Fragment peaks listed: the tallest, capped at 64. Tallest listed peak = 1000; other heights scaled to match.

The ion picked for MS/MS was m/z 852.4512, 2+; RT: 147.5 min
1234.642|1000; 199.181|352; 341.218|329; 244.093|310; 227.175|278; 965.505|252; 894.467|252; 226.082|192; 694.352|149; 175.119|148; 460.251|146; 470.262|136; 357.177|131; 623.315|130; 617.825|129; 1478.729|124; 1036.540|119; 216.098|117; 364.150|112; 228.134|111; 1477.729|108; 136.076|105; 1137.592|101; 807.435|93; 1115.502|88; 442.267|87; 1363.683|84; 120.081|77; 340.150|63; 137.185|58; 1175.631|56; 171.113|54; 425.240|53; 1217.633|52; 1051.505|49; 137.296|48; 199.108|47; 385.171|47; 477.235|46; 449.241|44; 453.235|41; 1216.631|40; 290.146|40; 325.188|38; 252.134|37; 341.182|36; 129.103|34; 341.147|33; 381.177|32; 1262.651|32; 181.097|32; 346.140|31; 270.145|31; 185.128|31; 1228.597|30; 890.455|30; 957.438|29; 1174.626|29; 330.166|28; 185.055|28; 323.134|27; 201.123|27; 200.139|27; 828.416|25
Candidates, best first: {"ILNEPTAASLAYGLDR": "very strong, 99%"}
Molecular formula: C75H122N20O25
Calculated mass: 1702.8890 Da
Error: -0.7 ppm
Labelled peaks: [(136.076, "imm(Y)"), (171.113, "GL internal"), (175.119, "y1"), (181.097, "PT-H2O internal"), (185.128, "LA internal"), (199.108, "PT internal"), (199.181, "a2"), (200.139, "LN-CO internal"), (201.123, "SL internal"), (216.098, "NE-CO internal"), (226.082, "NE-H2O internal"), (227.175, "b2"), (228.134, "LN internal"), (244.093, "NE internal"), (252.134, "PTA-H2O internal"), (270.145, "PTA internal"), (290.146, "y2"), (323.134, "NEP-H2O internal"), (341.147, "NEP internal"), (341.182, "PTAA internal"), (341.218, "b3"), (357.177, "LNE internal"), (442.267, "a4"), (453.235, "b4-NH3"), (460.251, "y4"), (470.262, "b4"), (617.825, "y12 2+"), (623.315, "y5"), (694.352, "y6"), (807.435, "y7"), (894.467, "y8"), (965.505, "y9"), (1036.540, "y10"), (1137.592, "y11"), (1216.631, "y12-H2O"), (1217.633, "y12-H2O iso1"), (1234.642, "y12"), (1363.683, "y13"), (1477.729, "y14"), (1478.729, "y14 iso1")]

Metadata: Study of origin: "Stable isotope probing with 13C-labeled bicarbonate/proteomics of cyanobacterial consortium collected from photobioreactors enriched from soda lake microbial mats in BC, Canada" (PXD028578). Sample details: organism: cyanobacterial consortium (Candidatus Phormidium alkaliphilum with heterotrophic bacteria); material: cell pellet; treatment: 13C-bicarbonate (2% 13C); setting: stirred photobioreactor, 16:8 h light:dark. Proteolysis was carried out with trypsin. Spectra were acquired by HCD fragmentation; the instrument was Q Exactive.